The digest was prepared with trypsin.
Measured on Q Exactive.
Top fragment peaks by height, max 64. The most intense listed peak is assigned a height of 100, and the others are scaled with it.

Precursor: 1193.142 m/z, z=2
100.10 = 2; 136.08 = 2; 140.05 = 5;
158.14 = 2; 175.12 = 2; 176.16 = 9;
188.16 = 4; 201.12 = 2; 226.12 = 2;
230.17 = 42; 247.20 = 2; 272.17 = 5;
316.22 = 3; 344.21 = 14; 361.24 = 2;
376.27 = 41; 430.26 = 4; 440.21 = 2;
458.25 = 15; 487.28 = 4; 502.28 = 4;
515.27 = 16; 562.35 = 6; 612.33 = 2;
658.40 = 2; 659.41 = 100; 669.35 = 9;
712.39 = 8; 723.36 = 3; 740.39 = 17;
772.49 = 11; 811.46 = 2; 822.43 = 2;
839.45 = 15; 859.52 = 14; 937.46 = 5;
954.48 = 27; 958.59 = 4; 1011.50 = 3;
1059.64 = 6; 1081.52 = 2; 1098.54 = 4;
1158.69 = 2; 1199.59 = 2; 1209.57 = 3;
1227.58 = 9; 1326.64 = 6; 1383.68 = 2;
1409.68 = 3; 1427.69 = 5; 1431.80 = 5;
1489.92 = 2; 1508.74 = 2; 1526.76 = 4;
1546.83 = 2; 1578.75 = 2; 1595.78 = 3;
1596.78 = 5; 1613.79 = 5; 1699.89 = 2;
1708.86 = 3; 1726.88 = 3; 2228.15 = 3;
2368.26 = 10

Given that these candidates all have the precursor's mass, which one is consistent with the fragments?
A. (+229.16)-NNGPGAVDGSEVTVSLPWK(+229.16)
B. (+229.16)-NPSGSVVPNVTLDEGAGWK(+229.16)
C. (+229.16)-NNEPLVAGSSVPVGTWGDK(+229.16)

(+229.16)-NNGPGAVDGSEVTVSLPWK(+229.16), listed as A. Matched b and y ions per candidate: 25 for A, 3 for B and 3 for C.

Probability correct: 99%
Labelled peaks: [(659.41, "y3"), (230.17, "whole tag"), (376.27, "y1"), (954.48, "b8"), (740.39, "b6"), (515.27, "b3"), (458.25, "b2"), (839.45, "b7"), (859.52, "y5"), (344.21, "b1"), (772.49, "y4"), (1227.58, "b11"), (669.35, "b5"), (712.39, "a6"), (1326.64, "b12"), (562.35, "y2"), (1059.64, "y7"), (937.46, "b8-NH3"), (1431.80, "y11"), (1427.69, "b13"), (1613.79, "b15"), (958.59, "y6"), (1526.76, "b14"), (430.26, "a2"), (1098.54, "b10"), (487.28, "a3"), (1726.88, "b16"), (1011.50, "b9"), (1209.57, "b11-H2O"), (1409.68, "b13-H2O"), (723.36, "b6-NH3"), (316.22, "a1"), (1595.78, "b15-H2O"), (1708.86, "b16-H2O"), (1546.83, "y12"), (1699.89, "y14-NH3"), (201.12, "int VT"), (612.33, "b4"), (811.46, "a7"), (1508.74, "b14-H2O"), (1081.52, "b10-NH3"), (440.21, "int PGAVD"), (226.12, "int PGA"), (822.43, "b7-NH3")]